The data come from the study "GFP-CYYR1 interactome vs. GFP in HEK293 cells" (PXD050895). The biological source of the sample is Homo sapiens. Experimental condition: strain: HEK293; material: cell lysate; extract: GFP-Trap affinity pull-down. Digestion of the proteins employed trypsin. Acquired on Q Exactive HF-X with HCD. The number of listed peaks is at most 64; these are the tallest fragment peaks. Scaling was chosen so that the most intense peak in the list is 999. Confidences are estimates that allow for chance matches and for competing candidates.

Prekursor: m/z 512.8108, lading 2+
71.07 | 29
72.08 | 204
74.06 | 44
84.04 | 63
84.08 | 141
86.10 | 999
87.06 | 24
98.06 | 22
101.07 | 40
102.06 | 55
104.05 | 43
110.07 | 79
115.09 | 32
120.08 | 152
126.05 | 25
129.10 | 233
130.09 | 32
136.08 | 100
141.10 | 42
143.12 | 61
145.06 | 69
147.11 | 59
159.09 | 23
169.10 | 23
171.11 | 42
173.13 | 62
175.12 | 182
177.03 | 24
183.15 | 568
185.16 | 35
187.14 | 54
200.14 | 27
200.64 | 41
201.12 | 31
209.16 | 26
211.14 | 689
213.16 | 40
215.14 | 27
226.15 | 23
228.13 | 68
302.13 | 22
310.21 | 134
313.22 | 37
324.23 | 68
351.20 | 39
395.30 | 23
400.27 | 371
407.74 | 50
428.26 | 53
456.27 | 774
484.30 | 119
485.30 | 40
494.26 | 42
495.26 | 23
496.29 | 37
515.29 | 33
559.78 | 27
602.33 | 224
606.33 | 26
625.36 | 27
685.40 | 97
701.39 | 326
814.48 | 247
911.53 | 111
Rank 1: IPLVSDPKR 0.99
Molecular formula: C46H81N13O13 | Precursor error: -0.6 ppm | Bond coverage: 7 of 8 | Source protein: Peroxiredoxin-1 (PRDX1, Q06830) | Protein's organism: Homo sapiens | Observed mass: 1023.607 Da | Specificity: one end was not made by the enzyme
Identified fragments:
| m/z | ion |
|---|---|
| 175.12 | y1 +R |
| 400.27 | y3 +PK |
| 515.29 | y4 +D |
| 602.33 | y5 +S |
| 701.39 | y6 +V |
| 351.20 | y6++ |
| 814.48 | y7 +L |
| 407.74 | y7++ |
| 911.53 | y8 +P |
| 456.27 | y8++ |
| 211.14 | b2 +IP |
| 324.23 | b3 +L |
| 625.36 | b6 +VSD |
| 183.15 | a2 |
| 185.16 | internal LV-CO |
| 213.16 | internal LV |
| 226.15 | internal PK |
| 302.13 | internal VSD |
| 310.21 | internal PLV |
| 72.08 | immonium V |
| 84.08 | immonium K-NH3 |
| 86.10 | immonium L/I |